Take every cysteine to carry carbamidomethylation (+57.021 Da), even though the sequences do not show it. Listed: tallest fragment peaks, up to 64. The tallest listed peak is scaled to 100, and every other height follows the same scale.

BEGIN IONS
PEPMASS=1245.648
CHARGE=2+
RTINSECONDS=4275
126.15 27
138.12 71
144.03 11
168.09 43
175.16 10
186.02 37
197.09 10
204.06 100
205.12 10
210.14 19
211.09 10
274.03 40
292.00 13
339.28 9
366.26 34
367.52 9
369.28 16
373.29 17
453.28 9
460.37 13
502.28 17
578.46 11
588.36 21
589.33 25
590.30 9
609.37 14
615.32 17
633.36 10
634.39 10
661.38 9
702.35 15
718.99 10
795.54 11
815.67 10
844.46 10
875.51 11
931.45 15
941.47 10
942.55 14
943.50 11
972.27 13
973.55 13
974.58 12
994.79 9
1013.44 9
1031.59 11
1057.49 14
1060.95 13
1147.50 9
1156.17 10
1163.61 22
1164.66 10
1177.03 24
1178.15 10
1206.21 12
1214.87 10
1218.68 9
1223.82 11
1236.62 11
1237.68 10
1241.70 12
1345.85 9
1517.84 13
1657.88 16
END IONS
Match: KSDVTETLVSGTQLSQ(+0.98)LIEGLDR (prob. 50%); KSDVTETLVSGTQ(+0.98)LSQLIEGLDR (prob. 30%)
Same sequence; the site is what is uncertain.
Observed mass: 2489.281 Da
What each peak is, taking the likeliest candidate: [(175.16, "y1"), (460.37, "y4"), (589.33, "y5"), (702.35, "y6"), (1031.59, "y9"), (1517.84, "y14"), (973.55, "b9"), (1218.68, "b12"), (1657.88, "b16-H2O"), (1236.62, "precursor-H2O^2+"), (590.30, "y5 13C")]

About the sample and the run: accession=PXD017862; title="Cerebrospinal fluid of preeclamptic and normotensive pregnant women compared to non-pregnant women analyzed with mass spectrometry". In terms of species, the sample is from Homo sapiens. The peptides result from digestion with trypsin. How were the spectra acquired? On Orbitrap Fusion Lumos, using HCD. Expect fragment mass errors of up to 0.5 m/z.